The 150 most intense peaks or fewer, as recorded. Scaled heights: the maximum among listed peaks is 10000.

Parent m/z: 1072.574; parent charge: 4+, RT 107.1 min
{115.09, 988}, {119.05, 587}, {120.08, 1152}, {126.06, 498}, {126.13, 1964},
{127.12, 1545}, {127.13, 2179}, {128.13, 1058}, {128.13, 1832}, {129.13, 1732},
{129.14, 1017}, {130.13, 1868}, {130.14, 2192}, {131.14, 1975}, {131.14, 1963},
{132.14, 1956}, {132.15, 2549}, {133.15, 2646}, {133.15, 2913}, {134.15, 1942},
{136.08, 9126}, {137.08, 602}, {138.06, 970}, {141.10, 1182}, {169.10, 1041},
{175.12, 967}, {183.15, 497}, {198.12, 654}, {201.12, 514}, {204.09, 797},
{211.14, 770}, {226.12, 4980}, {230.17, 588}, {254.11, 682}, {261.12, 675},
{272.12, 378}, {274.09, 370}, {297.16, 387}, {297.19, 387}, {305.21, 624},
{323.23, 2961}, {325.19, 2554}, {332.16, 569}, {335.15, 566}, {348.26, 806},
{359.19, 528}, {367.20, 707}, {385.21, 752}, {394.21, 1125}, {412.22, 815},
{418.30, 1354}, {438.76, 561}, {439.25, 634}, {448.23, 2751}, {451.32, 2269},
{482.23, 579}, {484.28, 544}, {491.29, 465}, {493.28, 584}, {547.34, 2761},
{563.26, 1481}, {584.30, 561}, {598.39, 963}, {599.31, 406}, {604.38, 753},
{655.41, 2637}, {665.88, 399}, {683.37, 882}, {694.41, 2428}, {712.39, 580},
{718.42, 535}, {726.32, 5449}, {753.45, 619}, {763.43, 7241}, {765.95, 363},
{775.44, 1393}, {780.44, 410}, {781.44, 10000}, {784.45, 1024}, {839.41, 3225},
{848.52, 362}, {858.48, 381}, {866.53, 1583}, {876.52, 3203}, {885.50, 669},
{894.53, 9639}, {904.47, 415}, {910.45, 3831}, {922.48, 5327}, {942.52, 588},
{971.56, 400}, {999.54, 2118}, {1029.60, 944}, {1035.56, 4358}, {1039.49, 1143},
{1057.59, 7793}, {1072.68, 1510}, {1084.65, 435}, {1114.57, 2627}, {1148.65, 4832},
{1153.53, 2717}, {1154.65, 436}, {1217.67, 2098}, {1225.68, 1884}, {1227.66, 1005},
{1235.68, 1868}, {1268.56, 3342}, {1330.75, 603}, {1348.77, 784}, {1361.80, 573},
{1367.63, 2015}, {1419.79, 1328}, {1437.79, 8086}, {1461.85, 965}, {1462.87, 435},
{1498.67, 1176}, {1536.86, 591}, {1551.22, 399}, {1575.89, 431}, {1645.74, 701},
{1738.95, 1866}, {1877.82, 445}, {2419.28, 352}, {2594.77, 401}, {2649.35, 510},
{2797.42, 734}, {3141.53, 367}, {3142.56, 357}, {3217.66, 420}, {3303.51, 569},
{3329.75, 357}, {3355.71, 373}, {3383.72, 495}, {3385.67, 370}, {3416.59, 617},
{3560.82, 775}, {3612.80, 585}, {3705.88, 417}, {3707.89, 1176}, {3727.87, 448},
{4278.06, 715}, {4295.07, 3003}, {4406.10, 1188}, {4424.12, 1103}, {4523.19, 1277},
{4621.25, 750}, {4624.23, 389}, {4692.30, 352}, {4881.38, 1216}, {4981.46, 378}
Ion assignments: 136.08: Y immonium | 1437.79: y11 | 922.48: b5 | 1148.65: b7 | 1035.56: b6 | 133.15: reporter ion | 133.15: reporter ion | 655.41: y3 | 1114.57: y8 | 132.15: reporter ion | 451.32: y1 | 130.14: reporter ion | 127.13: reporter ion | 999.54: y7 | 1217.67: b8-18 | 131.14: reporter ion | 126.13: reporter ion | 131.14: reporter ion | 132.14: reporter ion | 134.15: reporter ion | 130.13: reporter ion | 1235.68: b8 | 1738.95: b12 | 128.13: reporter ion | 129.13: reporter ion | 127.12: reporter ion | 775.44: b4 | 1419.79: y11-18 | 120.08: F immonium | 128.13: reporter ion | 784.45: y4 | 129.14: reporter ion | 1227.66: y9 | 1461.85: b10 | 598.39: y2 | 1348.77: b9 | 604.38: b2 | 385.21: internal-DGVL | 885.50: y5 | 439.25: internal-PLID | 305.21: intact tag | 1330.75: b9-18 | 137.08: Y immonium 13C | 1536.86: y12 | 942.52: y6 | 484.28: internal-PSSIV | 718.42: b3 | 491.29: b1 | 1084.65: b7-64 | 1575.89: b11 | 904.47: b5-18 | 971.56: b6-64 | 858.48: b5-64 | 272.12: internal-DGV
Rank 1: (tmtpro)-WINGM(ox)LISLLNYEDGVLDPSSIVPLIDGGTEGFK(tmtpro) (high, 99%)
Theoretical neutral mass: 4286.2682 Da; Matched intensity: 42%; Backbone bonds with an ion: 23 of 33; Protein: NEDD8-activating enzyme E1 catalytic subunit (Uba3, Q99MI7); Position in protein: 174-207; Neutral mass: 4286.267 Da; Residues whose order the peaks leave open: E13-I22, P24-L25

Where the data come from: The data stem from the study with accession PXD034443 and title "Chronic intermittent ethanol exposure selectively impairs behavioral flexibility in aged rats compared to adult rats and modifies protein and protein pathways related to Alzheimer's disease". The sample material stems from Rattus norvegicus. Sample conditions: material: hippocampus; time: young adult (8 weeks old at start); tmt mix: ethanol gavage and water gavage rats; fraction: 11. Proteins were cut into peptides with trypsin. Acquisition instrument: Q Exactive HF.